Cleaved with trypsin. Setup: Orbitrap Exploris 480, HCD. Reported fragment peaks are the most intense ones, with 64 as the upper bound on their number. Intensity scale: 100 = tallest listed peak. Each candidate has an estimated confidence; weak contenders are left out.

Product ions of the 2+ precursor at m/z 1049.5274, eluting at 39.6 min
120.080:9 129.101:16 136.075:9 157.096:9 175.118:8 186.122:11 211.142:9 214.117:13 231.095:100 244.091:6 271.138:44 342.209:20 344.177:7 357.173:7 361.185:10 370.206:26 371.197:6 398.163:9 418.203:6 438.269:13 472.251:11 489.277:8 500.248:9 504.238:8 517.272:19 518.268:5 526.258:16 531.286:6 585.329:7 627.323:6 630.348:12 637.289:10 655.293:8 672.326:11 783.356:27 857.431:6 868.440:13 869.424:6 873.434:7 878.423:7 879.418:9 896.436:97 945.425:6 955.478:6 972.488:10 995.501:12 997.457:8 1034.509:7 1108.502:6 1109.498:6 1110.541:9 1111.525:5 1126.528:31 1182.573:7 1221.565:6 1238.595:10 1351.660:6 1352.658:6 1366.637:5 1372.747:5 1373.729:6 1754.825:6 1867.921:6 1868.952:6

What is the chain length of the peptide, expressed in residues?
Peptide length = 19 residues.

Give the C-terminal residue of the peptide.
Residue: aspartate (D).

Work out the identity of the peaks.
231.095,y2
344.177,y3
857.431,y7
1126.528,y10
157.096,b2
271.138,b3
370.206,b4
517.272,b5
873.434,b8
1867.921,b17
1109.498,y10-NH3
500.248,b5-NH3
955.478,b9-NH3
1351.660,b13-H2O
869.424,b16-NH3++
129.101,a2
342.209,a4
489.277,a5
357.173,internal IQD
361.185,internal NVF
398.163,internal PGDQ
504.238,internal FIQD
526.258,internal PGDQK
120.080,Imm-F
1352.658,b13-H2O M+1

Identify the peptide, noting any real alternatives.
GVNVFIQDVPGDQKEQIPD [0.99]